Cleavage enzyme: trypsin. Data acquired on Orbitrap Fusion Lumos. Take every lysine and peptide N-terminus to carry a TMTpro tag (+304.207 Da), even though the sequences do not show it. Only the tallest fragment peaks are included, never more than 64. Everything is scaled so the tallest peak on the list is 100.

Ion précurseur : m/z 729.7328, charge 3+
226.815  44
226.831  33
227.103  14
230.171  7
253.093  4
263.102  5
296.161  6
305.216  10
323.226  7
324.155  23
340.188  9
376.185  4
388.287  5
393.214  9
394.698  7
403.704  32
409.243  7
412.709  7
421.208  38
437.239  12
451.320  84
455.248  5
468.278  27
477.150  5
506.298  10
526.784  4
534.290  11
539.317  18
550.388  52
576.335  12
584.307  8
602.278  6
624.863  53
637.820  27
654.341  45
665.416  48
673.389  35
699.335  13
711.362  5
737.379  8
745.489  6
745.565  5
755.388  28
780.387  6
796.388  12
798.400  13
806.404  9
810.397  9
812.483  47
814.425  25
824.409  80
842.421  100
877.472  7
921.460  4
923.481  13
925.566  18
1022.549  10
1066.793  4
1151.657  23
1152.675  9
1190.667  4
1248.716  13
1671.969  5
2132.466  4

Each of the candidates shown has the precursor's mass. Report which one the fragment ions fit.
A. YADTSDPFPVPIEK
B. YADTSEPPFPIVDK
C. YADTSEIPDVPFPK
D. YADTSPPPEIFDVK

YADTSPPPEIFDVK, candidate D. b and y ions matched to peaks: 7 for A, 8 for B, 7 for C and 15 for D.

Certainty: 0.99
Peak identities: 451.320: y1 +K, 550.388: y2 +V, 665.416: y3 +D, 812.483: y4 +F, 925.566: y5 +I, 1151.657: y7 +PE, 576.335: y7^2, 1248.716: y8 +P, 624.863: y8^2, 673.389: y9^2 +P, 468.278: b1 +Y, 539.317: b2 +A, 654.341: b3 +D, 755.388: b4 +T, 842.421: b5 +S, 737.379: b4-H2O, 824.409: b5-H2O, 921.460: b6-H2O, 814.425: a5, 227.103: internal PE, 263.102: internal FD, 324.155: internal PPE, 340.188: internal PEI, 376.185: internal IFD, 421.208: internal PPPE, 437.239: internal PPEI, 534.290: internal PPPEI, 584.307: internal PPEIF, 602.278: internal PEIFD, 699.335: internal PPEIFD, 305.216: whole tag